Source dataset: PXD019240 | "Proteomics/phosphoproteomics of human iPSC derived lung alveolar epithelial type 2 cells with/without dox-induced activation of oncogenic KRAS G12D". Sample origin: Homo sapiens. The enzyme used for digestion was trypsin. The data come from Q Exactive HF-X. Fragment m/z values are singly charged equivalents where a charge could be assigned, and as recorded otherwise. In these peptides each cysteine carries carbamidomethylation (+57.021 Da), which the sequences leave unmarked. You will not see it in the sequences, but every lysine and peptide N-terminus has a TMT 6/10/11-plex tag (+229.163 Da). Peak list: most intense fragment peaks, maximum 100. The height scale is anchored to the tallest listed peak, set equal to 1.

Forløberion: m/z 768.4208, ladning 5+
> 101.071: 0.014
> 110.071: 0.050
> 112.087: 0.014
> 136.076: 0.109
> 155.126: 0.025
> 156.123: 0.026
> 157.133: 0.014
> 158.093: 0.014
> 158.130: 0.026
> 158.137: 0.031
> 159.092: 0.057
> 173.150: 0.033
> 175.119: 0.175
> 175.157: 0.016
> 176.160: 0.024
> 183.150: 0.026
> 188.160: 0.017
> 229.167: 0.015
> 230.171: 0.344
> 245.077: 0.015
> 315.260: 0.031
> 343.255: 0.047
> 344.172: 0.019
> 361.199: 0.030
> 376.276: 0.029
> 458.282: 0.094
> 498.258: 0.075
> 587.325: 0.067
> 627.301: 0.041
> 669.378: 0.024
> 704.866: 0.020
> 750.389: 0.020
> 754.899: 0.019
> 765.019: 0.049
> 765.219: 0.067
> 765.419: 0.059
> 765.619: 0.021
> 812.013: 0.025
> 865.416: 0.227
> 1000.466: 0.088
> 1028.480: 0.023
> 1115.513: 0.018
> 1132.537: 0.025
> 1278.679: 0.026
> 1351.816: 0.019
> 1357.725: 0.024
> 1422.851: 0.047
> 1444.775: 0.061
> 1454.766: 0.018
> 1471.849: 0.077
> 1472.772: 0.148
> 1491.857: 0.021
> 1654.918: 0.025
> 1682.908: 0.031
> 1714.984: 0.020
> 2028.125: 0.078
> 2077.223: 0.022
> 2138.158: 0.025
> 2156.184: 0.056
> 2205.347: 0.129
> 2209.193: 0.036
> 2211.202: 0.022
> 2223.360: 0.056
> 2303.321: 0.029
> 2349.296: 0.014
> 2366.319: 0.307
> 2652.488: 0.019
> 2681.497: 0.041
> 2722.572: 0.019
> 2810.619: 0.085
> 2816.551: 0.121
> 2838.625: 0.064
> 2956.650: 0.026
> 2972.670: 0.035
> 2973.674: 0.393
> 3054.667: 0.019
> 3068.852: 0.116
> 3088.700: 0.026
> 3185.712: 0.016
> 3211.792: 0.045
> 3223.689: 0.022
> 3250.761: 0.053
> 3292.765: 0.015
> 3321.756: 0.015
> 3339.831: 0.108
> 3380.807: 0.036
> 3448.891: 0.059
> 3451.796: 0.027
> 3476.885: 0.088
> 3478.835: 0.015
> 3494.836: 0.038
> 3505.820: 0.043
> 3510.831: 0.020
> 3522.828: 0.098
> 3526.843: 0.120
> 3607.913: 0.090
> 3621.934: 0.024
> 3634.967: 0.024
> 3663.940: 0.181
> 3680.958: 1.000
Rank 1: IDEYDYSKPIQGQQKKPFEEHWR - 0.99
Modifications: only the fixed ones; Calculated monoisotopic mass: 3837.0661 Da; Precursor error: +0.4 ppm; Explained intensity: 53%; Backbone bonds with an ion: 17 of 22; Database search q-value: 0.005; Protein's organism: Homo sapiens; Measured neutral mass: 3837.068 Da; Order not fixed by the main ion series: P9-I10, G12-Q14, P17-E19
Identified fragments:
2973.674 y18
230.171 cleaved tag
2366.319 y15
865.416 b5
3663.940 b22
175.119 y1
1472.772 b8
136.076 immonium Y
458.282 b2
1000.466 y7
2810.619 y17
2028.125 y12
498.258 y3
587.325 b3
765.219 parent-NH3^5+ isotope
2838.625 b16
1444.775 a8
765.419 parent-NH3^5+ 2nd isotope
159.092 immonium W
2156.184 y13
110.071 immonium H
765.019 parent-NH3^5+
343.255 b1
3211.792 b19
627.301 y4
3380.807 y21
315.260 a1
1682.908 b10
361.199 y2
3088.700 y19
2956.650 y18-NH3
1654.918 a10
2138.158 y13-H2O
1357.725 y8
1028.480 b6
765.619 parent-NH3^5+ 3rd isotope
750.389 b4
1714.984 y9
344.172 y2-NH3
1115.513 b7
1454.766 b8-H2O
3478.835 y22-NH3
245.077 internal DE
101.071 immonium Q
112.087 immonium R-NH3
2349.296 y15-NH3
158.093 y1-NH3